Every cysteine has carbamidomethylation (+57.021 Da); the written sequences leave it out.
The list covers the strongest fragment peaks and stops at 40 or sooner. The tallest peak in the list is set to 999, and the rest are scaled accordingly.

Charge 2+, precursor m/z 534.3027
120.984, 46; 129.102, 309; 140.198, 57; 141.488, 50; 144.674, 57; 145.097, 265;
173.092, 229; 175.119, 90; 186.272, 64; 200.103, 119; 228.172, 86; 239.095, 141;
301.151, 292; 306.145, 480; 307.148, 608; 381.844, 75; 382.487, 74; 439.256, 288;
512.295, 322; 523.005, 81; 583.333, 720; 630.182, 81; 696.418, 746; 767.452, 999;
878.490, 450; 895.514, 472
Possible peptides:
1) TAQALASHLR	99%
Modified residues: none; Molecular formula: C45H78N16O14; Theoretical neutral mass: 1066.5883 Da; Intensity explained: 69%; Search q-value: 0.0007; Taxon: Trichoplusia ni; Order not fixed by the main ion series: T1-A2, S7-L9
Fragment matches:
mz,ion
145.097,a2
173.092,b2
175.119,y1
200.103,internal-AQ
301.151,b3
439.256,y8-H2O 2+
512.295,y4
583.333,y5
696.418,y6
767.452,y7
878.490,y8-NH3
895.514,y8

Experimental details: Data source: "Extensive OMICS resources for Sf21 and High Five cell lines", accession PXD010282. The study covers Spodoptera frugiperda and Trichoplusia ni. Recorded for this sample: strain: High Five; material: cells; extract: tryptic peptides, high pH reversed-phase prefractionated; method: MaxQuant Andromeda peak list, HCD FTMS. enzyme=trypsin. Multiply charged fragments may be listed at their singly charged m/z, since the data were charge-deconvoluted.